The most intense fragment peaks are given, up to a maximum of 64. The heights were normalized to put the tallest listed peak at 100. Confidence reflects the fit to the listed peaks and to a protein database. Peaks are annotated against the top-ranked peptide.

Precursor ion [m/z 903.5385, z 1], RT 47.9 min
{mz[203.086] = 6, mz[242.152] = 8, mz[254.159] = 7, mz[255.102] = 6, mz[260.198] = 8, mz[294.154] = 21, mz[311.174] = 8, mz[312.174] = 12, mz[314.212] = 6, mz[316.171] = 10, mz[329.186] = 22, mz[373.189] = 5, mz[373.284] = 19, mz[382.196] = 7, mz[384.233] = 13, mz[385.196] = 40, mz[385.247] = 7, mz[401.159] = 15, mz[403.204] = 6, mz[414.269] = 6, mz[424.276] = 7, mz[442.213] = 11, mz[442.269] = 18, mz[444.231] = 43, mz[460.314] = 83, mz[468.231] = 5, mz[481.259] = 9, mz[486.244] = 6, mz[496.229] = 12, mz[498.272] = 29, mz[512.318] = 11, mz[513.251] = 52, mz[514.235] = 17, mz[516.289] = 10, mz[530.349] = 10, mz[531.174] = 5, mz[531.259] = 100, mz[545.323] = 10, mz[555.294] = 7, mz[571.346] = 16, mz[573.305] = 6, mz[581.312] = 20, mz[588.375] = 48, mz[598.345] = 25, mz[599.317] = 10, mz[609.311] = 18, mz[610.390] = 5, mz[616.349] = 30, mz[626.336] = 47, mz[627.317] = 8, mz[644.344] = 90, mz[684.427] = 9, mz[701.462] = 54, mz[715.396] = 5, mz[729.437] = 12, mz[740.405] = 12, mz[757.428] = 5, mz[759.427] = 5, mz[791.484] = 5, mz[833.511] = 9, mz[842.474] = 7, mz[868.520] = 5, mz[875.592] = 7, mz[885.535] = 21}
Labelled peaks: 260.198 [y2 +LK], 373.284 [y3 +L], 460.314 [y4 +S], 588.375 [y5 +Q], 701.462 [y6 +L], 203.086 [b2 +AM], 316.171 [b3 +L], 444.231 [b4 +Q], 531.259 [b5 +S], 644.344 [b6 +L], 757.428 [b7 +L], 571.346 [y5-NH3], 684.427 [y6-NH3], 513.251 [b5-H2O], 514.235 [b5-NH3], 626.336 [b6-H2O], 627.317 [b6-NH3], 740.405 [b7-NH3], 616.349 [a6], 729.437 [a7], 885.535 [parent-H2O], 242.152 [int. LQ], 311.174 [int. LQS-H2O], 314.212 [int. SLL], 329.186 [int. LQS], 373.189 [int. MLQ], 442.269 [int. LQSL]
Putative peptide: AMLQSLLK
Probability: 99%
PTMs: none | Molecular formula: C40H74N10O11S | Mass error: +5.9 ppm | Intensity explained: 66% | Backbone bonds with an ion: 6 of 7 | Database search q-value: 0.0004 | Organism: Homo sapiens

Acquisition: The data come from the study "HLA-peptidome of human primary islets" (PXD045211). Taxonomy: Homo sapiens. Sample details: material: pancreatic islets; clinical group: non-diabetic donor; treatment: none (untreated); extract: HLA class I-bound peptides (W6/32 immunoprecipitation). Keep in mind that nobody digested this sample with a protease before measuring it. The peptides were measured on timsTOF SCP.